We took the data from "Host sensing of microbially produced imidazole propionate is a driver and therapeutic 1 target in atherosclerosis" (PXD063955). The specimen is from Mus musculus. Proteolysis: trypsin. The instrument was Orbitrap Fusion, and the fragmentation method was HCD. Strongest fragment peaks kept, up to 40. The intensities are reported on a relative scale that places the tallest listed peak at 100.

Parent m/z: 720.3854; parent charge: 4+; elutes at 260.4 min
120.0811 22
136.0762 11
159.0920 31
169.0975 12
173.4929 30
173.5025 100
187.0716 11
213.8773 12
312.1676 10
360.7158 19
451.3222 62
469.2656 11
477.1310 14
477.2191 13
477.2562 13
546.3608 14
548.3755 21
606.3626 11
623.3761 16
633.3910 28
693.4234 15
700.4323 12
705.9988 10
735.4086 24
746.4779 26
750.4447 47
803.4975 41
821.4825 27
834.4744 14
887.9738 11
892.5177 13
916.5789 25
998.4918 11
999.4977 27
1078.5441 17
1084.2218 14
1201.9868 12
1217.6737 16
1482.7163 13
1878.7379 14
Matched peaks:
451.3222: y1
750.4447: y5
803.4975: b5
159.0920: W immonium
633.3910: b3
821.4825: y6
746.4779: b4
916.5789: b6
1217.6737: b9
693.4234: y4
546.3608: b2
892.5177: y7
169.0975: int(PA)
187.0716: int(GE)
Possible sequences: {"[TMTpro]-IQSLGLGEDWSVDGGPAAAGGGQK[TMTpro]": "highly likely"}
PTMs: a TMTpro tag on the N-terminus and a TMTpro tag on K24; Error: +0.2 ppm; Intensity explained: 43%; Cleavages seen: 11 of 23; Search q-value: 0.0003; Precursor neutral mass: 2877.512 Da; Order taken from the database: I1-Q2, G7-D9, W10-A17, G21-Q23